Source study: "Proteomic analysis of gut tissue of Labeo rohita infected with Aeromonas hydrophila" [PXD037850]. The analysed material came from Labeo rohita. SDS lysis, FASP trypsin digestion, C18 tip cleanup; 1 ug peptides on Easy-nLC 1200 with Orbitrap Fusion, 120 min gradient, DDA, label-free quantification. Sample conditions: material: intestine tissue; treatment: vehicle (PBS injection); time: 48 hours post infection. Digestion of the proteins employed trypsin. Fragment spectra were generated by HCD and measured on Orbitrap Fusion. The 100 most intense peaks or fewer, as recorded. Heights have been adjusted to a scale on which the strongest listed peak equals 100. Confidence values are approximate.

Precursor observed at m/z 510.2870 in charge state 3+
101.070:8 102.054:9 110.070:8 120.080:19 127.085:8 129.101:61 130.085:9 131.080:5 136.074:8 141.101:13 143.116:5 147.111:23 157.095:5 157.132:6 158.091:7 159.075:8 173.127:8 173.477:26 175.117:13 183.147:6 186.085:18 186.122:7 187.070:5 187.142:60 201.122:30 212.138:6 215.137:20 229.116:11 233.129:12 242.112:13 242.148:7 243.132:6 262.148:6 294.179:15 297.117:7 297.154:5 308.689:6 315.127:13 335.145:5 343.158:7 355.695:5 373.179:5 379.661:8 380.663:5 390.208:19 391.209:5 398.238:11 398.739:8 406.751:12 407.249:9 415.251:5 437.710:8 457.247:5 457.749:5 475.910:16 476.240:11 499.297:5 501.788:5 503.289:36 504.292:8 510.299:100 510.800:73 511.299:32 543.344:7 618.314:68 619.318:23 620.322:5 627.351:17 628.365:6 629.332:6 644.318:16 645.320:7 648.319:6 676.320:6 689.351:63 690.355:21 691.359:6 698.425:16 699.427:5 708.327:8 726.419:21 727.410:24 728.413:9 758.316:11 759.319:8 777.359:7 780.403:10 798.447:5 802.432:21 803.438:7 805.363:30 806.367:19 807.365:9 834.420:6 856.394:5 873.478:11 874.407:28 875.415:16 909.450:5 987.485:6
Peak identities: imm(Q) = 101.070, b2^2 = 129.101, y1-17 = 158.091, y1 = 175.117, y2 = 262.148, internal VE[Carbamidomethyl]G = 343.158, b6-17^2 = 355.695, y3-17 = 373.179, y3 = 390.208, y3 isotope = 391.209, y4 = 503.289, y4 isotope = 504.292, y5 = 618.314, y5 isotope = 619.318, y5 2nd isotope = 620.322, y6 = 689.351, y6 isotope = 690.355, y6 2nd isotope = 691.359, b6 = 727.410, b6 isotope = 728.413, y7 = 802.432, y7 isotope = 803.438
Proposed peptides:
* KKVE[Carbamidomethyl]GQLADLQSR - speculative, 20%
* KK[Carbamidomethyl]VEGQLADLQSR - speculative, 20%
* [Carbamidomethyl]-KKVEGQLADLQSR - speculative, 20%
* another sequence or form - tentative, 40%
Too few site-determining ions to place the modification firmly.
Observed mass: 1527.839 Da